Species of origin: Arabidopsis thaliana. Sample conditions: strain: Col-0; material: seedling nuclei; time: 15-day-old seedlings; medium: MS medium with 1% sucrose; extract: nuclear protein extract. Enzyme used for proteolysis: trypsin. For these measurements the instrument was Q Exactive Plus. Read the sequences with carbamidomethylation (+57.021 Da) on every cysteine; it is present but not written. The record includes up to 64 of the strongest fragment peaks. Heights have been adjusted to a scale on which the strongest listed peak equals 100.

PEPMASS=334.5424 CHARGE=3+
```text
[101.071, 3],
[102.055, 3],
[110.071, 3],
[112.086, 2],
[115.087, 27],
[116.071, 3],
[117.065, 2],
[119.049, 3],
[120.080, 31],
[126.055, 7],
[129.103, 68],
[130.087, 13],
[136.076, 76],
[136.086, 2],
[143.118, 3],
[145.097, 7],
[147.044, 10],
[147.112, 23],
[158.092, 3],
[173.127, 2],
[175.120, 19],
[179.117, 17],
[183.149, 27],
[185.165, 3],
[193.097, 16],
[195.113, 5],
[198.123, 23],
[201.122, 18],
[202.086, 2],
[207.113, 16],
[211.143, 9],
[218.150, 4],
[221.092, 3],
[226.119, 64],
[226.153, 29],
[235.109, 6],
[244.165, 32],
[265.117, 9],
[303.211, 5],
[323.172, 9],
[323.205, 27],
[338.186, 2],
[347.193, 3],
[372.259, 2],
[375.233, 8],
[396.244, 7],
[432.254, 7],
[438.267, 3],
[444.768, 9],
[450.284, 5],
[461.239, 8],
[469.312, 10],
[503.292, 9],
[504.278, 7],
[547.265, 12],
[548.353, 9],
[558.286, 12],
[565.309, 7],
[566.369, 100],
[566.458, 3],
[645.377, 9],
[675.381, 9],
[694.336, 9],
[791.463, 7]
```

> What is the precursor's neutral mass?
1000.605 Da. Working: subtract the proton mass 1.00728 from the m/z, then multiply by 3.

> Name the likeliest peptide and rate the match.
1. LPPQPPKPK - 99%

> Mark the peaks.
566.369  y5
129.103  y1-H2O
244.165  y2
226.153  y2-H2O
183.149  a2
323.205  int PPK
147.112  y1
130.087  y1-NH3
469.312  y4
323.172  int PPQ
444.768  y8^2
211.143  b2
396.244  y7^2
101.071  Imm-Q
372.259  y3

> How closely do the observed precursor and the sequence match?
With a calculated m/z of 334.5429, the error comes to -1.6 ppm.

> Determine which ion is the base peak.
The ion at m/z 566.369 is y5, corresponding to the last 5 residues (PPKPK), charge 1+.